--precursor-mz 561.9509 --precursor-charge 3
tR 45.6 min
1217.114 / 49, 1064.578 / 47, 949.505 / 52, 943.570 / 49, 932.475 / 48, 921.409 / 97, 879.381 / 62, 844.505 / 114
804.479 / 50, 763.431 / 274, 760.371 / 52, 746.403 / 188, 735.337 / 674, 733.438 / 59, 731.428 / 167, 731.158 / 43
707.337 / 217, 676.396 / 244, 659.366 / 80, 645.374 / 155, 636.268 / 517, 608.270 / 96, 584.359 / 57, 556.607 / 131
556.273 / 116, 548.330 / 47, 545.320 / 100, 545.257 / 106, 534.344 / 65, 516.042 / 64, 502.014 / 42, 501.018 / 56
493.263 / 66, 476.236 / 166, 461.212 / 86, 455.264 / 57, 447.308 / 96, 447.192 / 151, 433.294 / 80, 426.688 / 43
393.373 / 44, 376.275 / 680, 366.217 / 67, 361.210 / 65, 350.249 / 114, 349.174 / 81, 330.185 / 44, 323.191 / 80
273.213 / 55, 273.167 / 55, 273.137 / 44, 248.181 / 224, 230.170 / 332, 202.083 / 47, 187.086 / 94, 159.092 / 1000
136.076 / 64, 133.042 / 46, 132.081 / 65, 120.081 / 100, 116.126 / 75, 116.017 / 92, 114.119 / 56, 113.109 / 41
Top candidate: [TMT6plex]-MDC[Carbamidomethyl]VWSNWK[TMT6plex] (almost certain, 99%)
Mods: a TMT 6/10/11-plex tag on the N-terminus, carbamidomethylation on C3 and a TMT 6/10/11-plex tag on K9
Theoretical neutral mass: 1682.8315 Da
Error: -0.4 ppm
Share of listed intensity explained: 61%
Bond coverage: 7 of 8
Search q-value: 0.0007
Species: Mus musculus
Measured neutral mass: 1682.831 Da
Assignments:
y1	376.275
y3	676.396
y4	763.431
y5	949.505
b1	361.210
b2	476.236
b3	636.268
b4	735.337
b5	921.409
y2-NH3++	273.167
y3-NH3	659.366
y3-NH3++	330.185
y4-NH3	746.403
y5-NH3	932.475
a3	608.270
a4	707.337
p-NH3+++	556.273
internal-SN	202.083
imm(C(cam))	133.042
imm(W)	159.092
whole tag	230.170
p-NH3+++ isotope	556.607

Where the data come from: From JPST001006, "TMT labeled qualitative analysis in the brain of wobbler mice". Sample species: Mus musculus. The sample: material: brain; tmt mix: wobbler and wild type; fraction: 5. Protease used: trypsin. Acquisition instrument: Q Exactive.